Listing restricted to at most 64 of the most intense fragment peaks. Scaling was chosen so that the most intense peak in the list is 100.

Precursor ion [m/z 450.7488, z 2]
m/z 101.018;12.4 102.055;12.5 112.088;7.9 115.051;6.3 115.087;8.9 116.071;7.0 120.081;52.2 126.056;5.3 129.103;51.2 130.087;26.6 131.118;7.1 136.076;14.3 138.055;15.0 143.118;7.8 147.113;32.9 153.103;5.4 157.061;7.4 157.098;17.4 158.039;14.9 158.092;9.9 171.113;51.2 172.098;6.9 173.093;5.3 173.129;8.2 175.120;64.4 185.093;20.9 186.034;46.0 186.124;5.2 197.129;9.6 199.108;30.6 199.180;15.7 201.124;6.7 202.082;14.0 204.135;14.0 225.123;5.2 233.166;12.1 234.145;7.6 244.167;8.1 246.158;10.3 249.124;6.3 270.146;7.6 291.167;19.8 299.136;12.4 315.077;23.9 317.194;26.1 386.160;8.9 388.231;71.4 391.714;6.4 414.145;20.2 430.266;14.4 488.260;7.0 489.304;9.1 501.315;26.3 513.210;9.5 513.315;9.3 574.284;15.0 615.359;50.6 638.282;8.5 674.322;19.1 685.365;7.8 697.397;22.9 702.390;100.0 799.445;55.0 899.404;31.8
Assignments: 175.120 [y1 +R], 246.158 [y2 +A], 317.194 [y3 +A], 388.231 [y4 +A], 501.315 [y5 +L], 615.359 [y6 +N], 702.390 [y7 +S], 799.445 [y8 +P], 199.108 [b2 +TP], 158.092 [y1-NH3], 685.365 [y7-NH3], 391.714 [y8-NH3++], 171.113 [a2], 157.098 [internal PS-CO], 185.093 [internal PS], 202.082 [internal SN], 299.136 [internal PSN], 112.088 [Imm-R-NH3]
Suggested sequence: TPSNLAAAR (confidence 99%)
Mods: none
Elemental formula: C37H65N13O13
Share of listed intensity explained: 46%
Bond coverage: 8 of 8
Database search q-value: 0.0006
Protein: Protein polybromo-1 (PBRM1, Q86U86)
Residues: 301-309
Protein's organism: Homo sapiens
Precursor neutral mass: 899.483 Da
Residues the ladder does not order: none

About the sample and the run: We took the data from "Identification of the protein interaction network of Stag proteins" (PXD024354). The sample was obtained from Homo sapiens. The sample: strain: HCT116 RAD21-mAID-mClover OsTIR1; material: chromatin-bound protein immunoprecipitate. Peptides were produced with trypsin as the protease. Instrument: Q Exactive. Fragments with a clear isotope pattern were recalculated as singly charged ions.